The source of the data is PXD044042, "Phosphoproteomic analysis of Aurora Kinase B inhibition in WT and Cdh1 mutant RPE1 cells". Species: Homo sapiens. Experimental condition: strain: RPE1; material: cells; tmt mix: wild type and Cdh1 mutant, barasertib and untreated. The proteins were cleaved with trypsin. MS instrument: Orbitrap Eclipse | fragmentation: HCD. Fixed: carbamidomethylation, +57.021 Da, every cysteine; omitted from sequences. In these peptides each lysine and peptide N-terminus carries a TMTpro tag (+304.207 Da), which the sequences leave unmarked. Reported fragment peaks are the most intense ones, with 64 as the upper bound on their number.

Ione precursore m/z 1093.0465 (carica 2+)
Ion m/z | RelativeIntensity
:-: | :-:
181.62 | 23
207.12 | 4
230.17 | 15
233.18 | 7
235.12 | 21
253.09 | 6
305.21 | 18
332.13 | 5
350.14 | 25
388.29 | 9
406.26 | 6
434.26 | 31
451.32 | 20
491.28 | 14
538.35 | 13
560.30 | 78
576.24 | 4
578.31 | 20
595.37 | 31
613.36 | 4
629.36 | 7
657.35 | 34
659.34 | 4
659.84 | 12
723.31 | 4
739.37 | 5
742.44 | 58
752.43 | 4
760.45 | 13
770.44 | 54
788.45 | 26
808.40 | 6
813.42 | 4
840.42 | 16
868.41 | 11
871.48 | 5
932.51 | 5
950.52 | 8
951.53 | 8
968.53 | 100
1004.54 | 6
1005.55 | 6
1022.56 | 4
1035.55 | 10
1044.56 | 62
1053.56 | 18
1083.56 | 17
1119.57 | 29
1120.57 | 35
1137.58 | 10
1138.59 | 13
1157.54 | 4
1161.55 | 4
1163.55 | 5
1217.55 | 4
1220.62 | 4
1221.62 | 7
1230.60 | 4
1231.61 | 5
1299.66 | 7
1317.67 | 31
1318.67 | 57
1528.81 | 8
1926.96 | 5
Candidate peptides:
- EGS[Phospho]PIPHDPEFGSK - 0.99
Mods: phosphorylation on S3
Chemical formula: C82[13C]14H148N19[15N]4O32P
Precursor error: +1.6 ppm
Share of listed intensity explained: 65%
Cleavages seen: 11 of 13
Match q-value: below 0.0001
From protein: Forkhead box protein K1 (FOXK1, P85037)
Taxon: Homo sapiens
Measured neutral mass: 2184.078 Da
Order not fixed by the main ion series: S3-I5
Assigned peaks:
451.32 → y1 +K
538.35 → y2 +S
595.37 → y3 +G
742.44 → y4 +F
871.48 → y5 +E
968.53 → y6 +P
1083.56 → y7 +D
1220.62 → y8 +H
1317.67 → y9 +P
659.34 → y9²⁺
434.26 → b1 +E
491.28 → b2 +G
868.41 → b5 +S[Phospho]PI
1217.55 → b8 +PHD
950.52 → y6-H2O
1299.66 → y9-H2O
560.30 → b3-H3PO4
657.35 → b4-H3PO4
770.44 → b5-H3PO4
1004.54 → b7-H3PO4
1119.57 → b8-H3PO4
406.26 → a1
840.42 → a5
207.12 → int PH-CO
235.12 → int PH
253.09 → int HD
350.14 → int PHD
576.24 → int PHDPE
723.31 → int PHDPEF
305.21 → cleaved tag
951.53 → y6-H2O isotope
1005.55 → b7-H3PO4 isotope
1120.57 → b8-H3PO4 isotope